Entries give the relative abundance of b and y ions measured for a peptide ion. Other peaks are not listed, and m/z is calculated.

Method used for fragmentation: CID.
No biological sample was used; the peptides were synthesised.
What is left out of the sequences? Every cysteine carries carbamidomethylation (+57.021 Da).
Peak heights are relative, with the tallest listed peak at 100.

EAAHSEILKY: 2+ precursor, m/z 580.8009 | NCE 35
182.08 ... 8.00% = y1 | 201.09 ... 2.00% = b2 | 272.12 ... 1.00% = b3 | 310.18 ... 33.01% = y2 | 376.71 ... 2.00% = y6(2+) | 409.18 ... 9.00% = b4 | 423.26 ... 13.00% = y3 | 426.22 ... 1.00% = b8(2+)
445.24 ... 16.00% = y7(2+) | 480.76 ... 20.00% = y8(2+) | 490.26 ... 38.99% = b9(2+) | 496.22 ... 4.00% = b5 | 516.28 ... 9.00% = y9(2+) | 536.34 ... 9.00% = y4 | 625.26 ... 9.00% = b6 | 665.39 ... 5.00% = y5
738.34 ... 29.00% = b7 | 752.42 ... 24.00% = y6 | 851.43 ... 100.00% = b8 | 889.48 ... 9.00% = y7 | 960.51 ... 6.00% = y8 | 979.52 ... 12.00% = b9

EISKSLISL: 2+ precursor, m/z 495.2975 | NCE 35
219.13 ... 100.00% = y2 | 243.13 ... 5.40% = b2 | 332.22 ... 18.92% = y3 | 374.23 ... 2.70% = y7(2+) | 429.75 ... 12.16% = b8(2+) | 445.30 ... 2.70% = y4 | 458.26 ... 1.35% = b4 | 532.33 ... 9.46% = y5
658.38 ... 2.70% = b6 | 660.43 ... 4.05% = y6 | 747.46 ... 22.97% = y7 | 771.46 ... 17.57% = b7 | 858.49 ... 4.05% = b8

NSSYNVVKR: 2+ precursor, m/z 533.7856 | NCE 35
175.12 ... 16.66% = y1 | 202.08 ... 26.20% = b2 | 251.18 ... 2.38% = y4(2+) | 289.11 ... 4.76% = b3 | 303.21 ... 21.42% = y2 | 308.20 ... 2.38% = y5(2+) | 389.73 ... 14.28% = y6(2+) | 402.28 ... 42.85% = y3
433.25 ... 80.96% = y7(2+) | 446.73 ... 2.38% = b8(2+) | 452.18 ... 2.38% = b4 | 476.76 ... 100.00% = y8(2+) | 501.35 ... 28.56% = y4 | 566.22 ... 2.38% = b5 | 615.39 ... 61.91% = y5 | 665.29 ... 9.52% = b6
764.36 ... 4.76% = b7 | 778.46 ... 59.52% = y6 | 865.49 ... 59.52% = y7 | 892.45 ... 2.38% = b8 | 952.52 ... 2.38% = y8

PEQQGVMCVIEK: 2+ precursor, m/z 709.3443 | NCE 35
227.10 ... 12.00% = b2 | 276.16 ... 9.00% = y2 | 355.16 ... 29.00% = b3 | 389.24 ... 15.00% = y3 | 468.24 ... 2.00% = y8(2+) | 483.22 ... 24.00% = b4 | 488.31 ... 13.00% = y4 | 532.27 ... 3.00% = y9(2+)
540.24 ... 4.00% = b5 | 596.30 ... 16.00% = y10(2+) | 639.31 ... 24.00% = b6 | 648.34 ... 37.01% = y5 | 660.82 ... 4.00% = y11(2+) | 770.35 ... 10.00% = b7 | 779.38 ... 100.00% = y6 | 878.45 ... 21.00% = y7
930.38 ... 7.00% = b8 | 935.47 ... 85.01% = y8 | 1029.45 ... 17.00% = b9 | 1063.53 ... 39.99% = y9 | 1142.53 ... 23.00% = b10 | 1191.59 ... 28.00% = y10 | 1271.58 ... 14.00% = b11 | 1320.63 ... 5.00% = y11

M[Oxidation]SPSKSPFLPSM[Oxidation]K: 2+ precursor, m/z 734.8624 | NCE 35
478.23 ... 100.00% = y4 | 591.32 ... 13.33% = y5 | 617.83 ... 93.31% = y11(2+) | 634.29 ... 20.00% = b6 | 661.34 ... 13.33% = y12(2+) | 835.44 ... 53.32% = y7 | 878.41 ... 13.33% = b8 | 922.47 ... 46.66% = y8
991.49 ... 100.00% = b9 | 1234.65 ... 20.00% = y11

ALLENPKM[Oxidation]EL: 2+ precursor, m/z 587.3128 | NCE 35
185.13 ... 13.00% = b2 | 261.14 ... 5.00% = y2 | 298.21 ... 22.00% = b3 | 383.73 ... 2.00% = b7(2+) | 408.18 ... 10.00% = y3 | 427.26 ... 36.01% = b4 | 438.71 ... 2.00% = y7(2+) | 457.24 ... 7.00% = b8(2+)
495.25 ... 72.02% = y8(2+) | 521.77 ... 100.00% = b9(2+) | 536.27 ... 8.00% = y4 | 541.30 ... 34.01% = b5 | 551.79 ... 6.00% = y9(2+) | 633.33 ... 68.02% = y5 | 638.35 ... 2.00% = b6 | 747.37 ... 87.01% = y6
766.45 ... 12.00% = b7 | 876.41 ... 48.00% = y7 | 913.48 ... 28.00% = b8 | 989.50 ... 34.01% = y8 | 1042.52 ... 15.00% = b9

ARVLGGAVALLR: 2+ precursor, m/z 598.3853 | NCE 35
175.12 ... 10.00% = y1 | 228.15 ... 15.00% = b2 | 288.20 ... 12.00% = y2 | 327.21 ... 4.00% = b3 | 362.73 ... 4.00% = b8(2+) | 398.25 ... 6.00% = b9(2+) | 401.29 ... 4.00% = y3 | 435.28 ... 5.00% = y9(2+)
440.30 ... 4.00% = b4 | 454.79 ... 2.00% = b10(2+) | 472.32 ... 10.00% = y4 | 484.82 ... 2.00% = y10(2+) | 497.32 ... 4.00% = b5 | 511.33 ... 3.00% = b11(2+) | 554.34 ... 20.00% = b6 | 562.87 ... 6.00% = y11(2+)
571.39 ... 11.00% = y5 | 625.38 ... 13.00% = b7 | 642.43 ... 8.00% = y6 | 699.45 ... 21.00% = y7 | 724.45 ... 20.00% = b8 | 756.47 ... 100.00% = y8 | 795.48 ... 48.00% = b9 | 869.56 ... 60.99% = y9
908.57 ... 52.98% = b10 | 968.63 ... 71.00% = y10 | 1021.65 ... 49.00% = b11

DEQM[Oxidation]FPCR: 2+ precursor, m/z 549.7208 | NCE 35
175.12 ... 2.63% = y1 | 245.08 ... 7.89% = b2 | 335.15 ... 6.58% = y2 | 373.14 ... 6.58% = b3 | 427.69 ... 34.20% = y6(2+) | 432.20 ... 100.00% = y3 | 492.21 ... 6.58% = y7(2+) | 520.17 ... 31.57% = b4
579.27 ... 38.16% = y4 | 667.24 ... 40.80% = b5 | 726.31 ... 25.00% = y5 | 854.36 ... 11.84% = y6 | 924.32 ... 2.63% = b7

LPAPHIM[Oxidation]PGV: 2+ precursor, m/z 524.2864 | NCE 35
175.11 ... 2.00% = y2 | 211.14 ... 4.00% = b2 | 272.16 ... 77.98% = y3 | 282.18 ... 5.00% = b3 | 379.23 ... 1.00% = b4 | 388.71 ... 5.00% = b7(2+) | 419.20 ... 21.00% = y4 | 437.24 ... 7.00% = b8(2+)
465.75 ... 75.00% = b9(2+) | 467.74 ... 48.00% = y9(2+) | 516.29 ... 52.98% = b5 | 532.28 ... 1.00% = y5 | 629.38 ... 18.01% = b6 | 669.34 ... 2.00% = y6 | 766.39 ... 11.00% = y7 | 776.41 ... 100.00% = b7
837.43 ... 12.00% = y8 | 930.49 ... 5.00% = b9 | 934.48 ... 4.00% = y9

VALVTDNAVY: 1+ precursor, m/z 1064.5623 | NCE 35
383.27 ... 2.00% = b4 | 466.23 ... 12.00% = y4 | 484.31 ... 5.00% = b5 | 581.26 ... 4.00% = y5 | 599.34 ... 6.00% = b6 | 682.30 ... 3.00% = y6 | 713.38 ... 3.00% = b7 | 784.42 ... 52.00% = b8
883.49 ... 100.00% = b9 | 965.49 ... 1.00% = y9

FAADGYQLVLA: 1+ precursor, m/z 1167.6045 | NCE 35
462.20 ... 3.00% = b5 | 543.35 ... 2.00% = y5 | 625.26 ... 2.00% = b6 | 706.41 ... 1.00% = y6 | 753.32 ... 7.00% = b7 | 866.40 ... 26.00% = b8 | 949.50 ... 4.00% = y9 | 965.47 ... 100.00% = b9
1078.56 ... 100.00% = b10

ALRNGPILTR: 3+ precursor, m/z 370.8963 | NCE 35
171.12 ... 1.00% = b3(2+) | 175.12 ... 22.00% = y1 | 185.13 ... 5.00% = b2 | 195.13 ... 5.00% = y3(2+) | 228.14 ... 2.00% = b4(2+) | 256.65 ... 5.00% = b5(2+) | 276.17 ... 23.00% = y2 | 300.20 ... 23.00% = y5(2+)
305.18 ... 18.99% = b6(2+) | 328.71 ... 9.00% = y6(2+) | 341.23 ... 13.00% = b3 | 361.72 ... 40.99% = b7(2+) | 385.73 ... 2.00% = y7(2+) | 389.25 ... 81.98% = y3 | 418.26 ... 100.00% = b8(2+) | 455.27 ... 6.00% = b4
463.78 ... 35.01% = y8(2+) | 468.78 ... 6.00% = b9(2+) | 502.33 ... 15.00% = y4 | 512.29 ... 11.00% = b5 | 520.32 ... 6.00% = y9(2+) | 599.39 ... 2.00% = y5 | 609.35 ... 8.00% = b6 | 722.43 ... 4.00% = b7

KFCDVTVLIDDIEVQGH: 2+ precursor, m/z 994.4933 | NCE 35
341.16 ... 5.00% = y3 | 436.20 ... 4.00% = b3 | 440.23 ... 10.00% = y4 | 551.23 ... 18.01% = b4 | 569.27 ... 11.00% = y5 | 569.79 ... 2.00% = y10(2+) | 650.30 ... 20.00% = b5 | 682.35 ... 22.00% = y6
751.34 ... 10.00% = b6 | 797.38 ... 29.00% = y7 | 850.41 ... 54.00% = b7 | 912.41 ... 64.01% = y8 | 916.96 ... 3.00% = b16(2+) | 930.45 ... 7.00% = y16(2+) | 963.50 ... 37.01% = b8 | 1025.49 ... 50.98% = y9
1076.58 ... 41.99% = b9 | 1138.57 ... 100.00% = y10 | 1191.61 ... 23.00% = b10 | 1237.64 ... 26.00% = y11 | 1306.63 ... 21.00% = b11 | 1338.69 ... 46.00% = y12 | 1419.72 ... 13.00% = b12 | 1437.76 ... 18.99% = y13
1548.76 ... 14.00% = b13 | 1552.79 ... 7.00% = y14 | 1647.83 ... 18.99% = b14 | 1712.82 ... 6.00% = y15 | 1775.89 ... 13.00% = b15 | 1832.91 ... 13.00% = b16 | 1859.88 ... 3.00% = y16

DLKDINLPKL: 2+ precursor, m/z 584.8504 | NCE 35
229.12 ... 3.00% = b2 | 260.20 ... 10.00% = y2 | 349.23 ... 2.00% = y6(2+) | 357.25 ... 50.98% = y3 | 406.73 ... 11.00% = b7(2+) | 406.75 ... 3.00% = y7(2+) | 455.26 ... 12.00% = b8(2+) | 470.33 ... 56.01% = y4
472.24 ... 16.00% = b4 | 519.30 ... 62.01% = b9(2+) | 527.34 ... 100.00% = y9(2+) | 585.32 ... 2.00% = b5 | 697.46 ... 16.00% = y6 | 699.37 ... 9.00% = b6 | 812.45 ... 68.99% = b7 | 909.50 ... 4.00% = b8
940.58 ... 7.00% = y8 | 1037.60 ... 8.00% = b9